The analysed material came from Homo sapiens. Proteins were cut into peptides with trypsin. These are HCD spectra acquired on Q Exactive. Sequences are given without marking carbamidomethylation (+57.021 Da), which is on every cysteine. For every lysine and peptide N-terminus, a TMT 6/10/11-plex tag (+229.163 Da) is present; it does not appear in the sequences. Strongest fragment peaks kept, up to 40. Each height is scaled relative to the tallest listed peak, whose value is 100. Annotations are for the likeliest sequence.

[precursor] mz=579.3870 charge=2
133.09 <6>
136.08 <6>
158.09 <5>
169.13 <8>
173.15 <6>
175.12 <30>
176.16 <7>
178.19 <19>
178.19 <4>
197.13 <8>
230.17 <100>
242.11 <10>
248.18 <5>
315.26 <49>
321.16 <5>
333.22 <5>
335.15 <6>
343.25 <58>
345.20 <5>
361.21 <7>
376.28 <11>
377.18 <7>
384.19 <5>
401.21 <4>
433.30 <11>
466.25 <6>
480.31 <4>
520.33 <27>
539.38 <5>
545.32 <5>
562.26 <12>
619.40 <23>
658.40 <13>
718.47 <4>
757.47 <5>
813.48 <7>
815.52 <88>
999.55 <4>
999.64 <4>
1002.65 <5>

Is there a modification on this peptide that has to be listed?
No, there is none to report.

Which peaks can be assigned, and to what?
- y(1), 376.28
- y(2), 433.30
- y(3), 520.33
- y(4), 619.40
- y(5), 718.47
- y(6), 815.52
- b(1), 343.25
- b(3), 539.38
- a(1), 315.26
- int. PV-28, 169.13
- int. PV, 197.13
- tag ion, 230.17

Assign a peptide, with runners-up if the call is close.
IPVVSGK
Reliability: 99%

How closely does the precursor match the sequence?
The computed m/z is 579.3865; the error is therefore +0.8 ppm.

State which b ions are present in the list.
b1 and b3.

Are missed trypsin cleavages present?
There are none.

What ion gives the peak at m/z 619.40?
m/z 619.40 is due to y(4), that is, the last 4 residues (VSGK), charge 1+.